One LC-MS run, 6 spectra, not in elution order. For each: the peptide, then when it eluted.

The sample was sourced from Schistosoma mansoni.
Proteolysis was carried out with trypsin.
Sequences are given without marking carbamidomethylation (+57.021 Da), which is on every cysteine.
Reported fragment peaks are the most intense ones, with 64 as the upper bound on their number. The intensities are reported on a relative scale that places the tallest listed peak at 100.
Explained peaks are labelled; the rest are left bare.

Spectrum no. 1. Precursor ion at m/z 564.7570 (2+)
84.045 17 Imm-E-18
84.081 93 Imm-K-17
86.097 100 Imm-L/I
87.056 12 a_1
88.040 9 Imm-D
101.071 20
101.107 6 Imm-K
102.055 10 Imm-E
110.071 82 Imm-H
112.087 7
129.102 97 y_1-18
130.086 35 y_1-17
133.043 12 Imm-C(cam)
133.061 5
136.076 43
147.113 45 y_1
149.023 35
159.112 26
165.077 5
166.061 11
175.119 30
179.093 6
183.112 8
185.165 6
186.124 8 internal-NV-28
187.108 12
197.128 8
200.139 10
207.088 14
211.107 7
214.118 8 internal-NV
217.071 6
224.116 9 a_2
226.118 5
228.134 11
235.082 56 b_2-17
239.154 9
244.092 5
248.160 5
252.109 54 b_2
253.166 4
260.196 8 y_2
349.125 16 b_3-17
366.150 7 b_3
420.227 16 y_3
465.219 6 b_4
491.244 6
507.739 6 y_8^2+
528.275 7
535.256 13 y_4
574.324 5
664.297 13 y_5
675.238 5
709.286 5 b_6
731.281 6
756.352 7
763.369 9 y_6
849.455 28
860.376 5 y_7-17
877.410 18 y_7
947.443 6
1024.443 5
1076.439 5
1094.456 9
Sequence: NHNVEDCLK, 99%
RT (min): 18.4

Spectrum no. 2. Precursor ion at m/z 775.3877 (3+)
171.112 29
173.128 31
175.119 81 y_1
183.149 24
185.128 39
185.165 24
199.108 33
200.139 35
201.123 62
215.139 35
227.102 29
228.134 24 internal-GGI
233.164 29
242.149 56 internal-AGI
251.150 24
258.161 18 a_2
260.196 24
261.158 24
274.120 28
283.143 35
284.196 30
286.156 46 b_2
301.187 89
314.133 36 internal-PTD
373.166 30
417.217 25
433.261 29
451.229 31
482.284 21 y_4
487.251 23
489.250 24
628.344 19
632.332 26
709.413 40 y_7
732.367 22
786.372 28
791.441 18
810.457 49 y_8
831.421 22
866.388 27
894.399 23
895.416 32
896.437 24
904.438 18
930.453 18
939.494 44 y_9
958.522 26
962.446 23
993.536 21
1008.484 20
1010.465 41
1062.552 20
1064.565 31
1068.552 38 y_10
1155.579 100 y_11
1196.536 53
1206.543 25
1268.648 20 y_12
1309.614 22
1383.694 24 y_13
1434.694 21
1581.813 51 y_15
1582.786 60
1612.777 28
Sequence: VWSAGIEPTDLSEETGGIAHVR, 99%
RT (min): 125.4

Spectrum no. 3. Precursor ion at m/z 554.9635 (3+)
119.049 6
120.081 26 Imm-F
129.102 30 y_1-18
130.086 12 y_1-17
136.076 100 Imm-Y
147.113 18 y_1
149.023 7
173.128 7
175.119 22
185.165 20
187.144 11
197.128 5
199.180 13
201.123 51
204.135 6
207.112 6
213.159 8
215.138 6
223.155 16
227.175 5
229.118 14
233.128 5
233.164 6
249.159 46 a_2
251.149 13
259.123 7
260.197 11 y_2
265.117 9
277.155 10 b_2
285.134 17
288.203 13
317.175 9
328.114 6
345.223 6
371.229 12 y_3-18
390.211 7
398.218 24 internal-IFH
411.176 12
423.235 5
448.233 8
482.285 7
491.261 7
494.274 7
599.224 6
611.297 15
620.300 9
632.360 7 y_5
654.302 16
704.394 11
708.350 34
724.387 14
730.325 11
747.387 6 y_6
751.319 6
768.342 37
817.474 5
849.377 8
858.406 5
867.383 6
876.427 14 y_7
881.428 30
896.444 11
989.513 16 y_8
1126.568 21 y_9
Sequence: YIIFHIEDDKEIK, 99%
RT (min): 94.4

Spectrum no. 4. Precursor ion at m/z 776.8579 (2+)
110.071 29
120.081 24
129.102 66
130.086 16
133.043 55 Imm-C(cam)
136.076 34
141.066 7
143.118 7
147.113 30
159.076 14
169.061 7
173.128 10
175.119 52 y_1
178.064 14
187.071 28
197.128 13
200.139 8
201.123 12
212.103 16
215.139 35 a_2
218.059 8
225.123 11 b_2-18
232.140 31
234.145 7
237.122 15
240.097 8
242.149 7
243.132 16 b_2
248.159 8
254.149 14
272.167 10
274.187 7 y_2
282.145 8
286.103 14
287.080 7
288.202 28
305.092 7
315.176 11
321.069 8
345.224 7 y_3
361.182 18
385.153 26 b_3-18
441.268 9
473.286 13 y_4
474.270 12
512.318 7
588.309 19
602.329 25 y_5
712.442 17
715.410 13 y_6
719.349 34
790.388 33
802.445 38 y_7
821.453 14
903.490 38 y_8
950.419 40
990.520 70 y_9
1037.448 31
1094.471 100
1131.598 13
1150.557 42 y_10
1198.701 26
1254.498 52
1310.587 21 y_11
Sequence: ELCCSTSIEQAVR, 99%
RT (min): 70.5

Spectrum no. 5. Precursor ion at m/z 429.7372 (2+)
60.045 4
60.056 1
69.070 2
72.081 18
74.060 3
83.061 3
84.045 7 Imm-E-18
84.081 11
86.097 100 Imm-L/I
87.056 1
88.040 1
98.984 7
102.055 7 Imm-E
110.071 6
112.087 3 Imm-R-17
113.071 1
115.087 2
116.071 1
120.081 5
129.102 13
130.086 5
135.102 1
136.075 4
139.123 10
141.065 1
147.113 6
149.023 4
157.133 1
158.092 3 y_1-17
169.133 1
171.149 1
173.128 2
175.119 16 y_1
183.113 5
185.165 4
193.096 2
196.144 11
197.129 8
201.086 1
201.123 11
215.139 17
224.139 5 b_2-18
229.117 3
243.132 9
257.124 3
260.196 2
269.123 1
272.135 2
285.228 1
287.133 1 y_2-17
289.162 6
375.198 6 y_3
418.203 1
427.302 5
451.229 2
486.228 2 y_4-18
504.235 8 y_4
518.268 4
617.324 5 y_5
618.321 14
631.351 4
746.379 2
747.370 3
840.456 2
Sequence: QLIEAER, 95%
RT (min): 24.0

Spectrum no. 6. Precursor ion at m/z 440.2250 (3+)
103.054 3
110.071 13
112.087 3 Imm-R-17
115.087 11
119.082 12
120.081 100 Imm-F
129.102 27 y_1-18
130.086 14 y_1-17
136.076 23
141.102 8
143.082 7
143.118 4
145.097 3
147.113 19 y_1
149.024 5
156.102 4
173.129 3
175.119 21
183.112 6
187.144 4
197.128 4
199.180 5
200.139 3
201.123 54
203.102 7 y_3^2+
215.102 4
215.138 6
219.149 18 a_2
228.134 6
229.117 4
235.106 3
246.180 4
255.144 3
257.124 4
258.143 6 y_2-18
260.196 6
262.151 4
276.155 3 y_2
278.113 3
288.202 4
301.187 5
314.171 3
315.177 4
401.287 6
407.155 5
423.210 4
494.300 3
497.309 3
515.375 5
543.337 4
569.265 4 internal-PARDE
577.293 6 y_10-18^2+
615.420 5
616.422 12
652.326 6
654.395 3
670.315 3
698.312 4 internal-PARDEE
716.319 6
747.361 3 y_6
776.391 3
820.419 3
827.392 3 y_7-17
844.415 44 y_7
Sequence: FVDLPARDEEK, 99%
RT (min): 43.2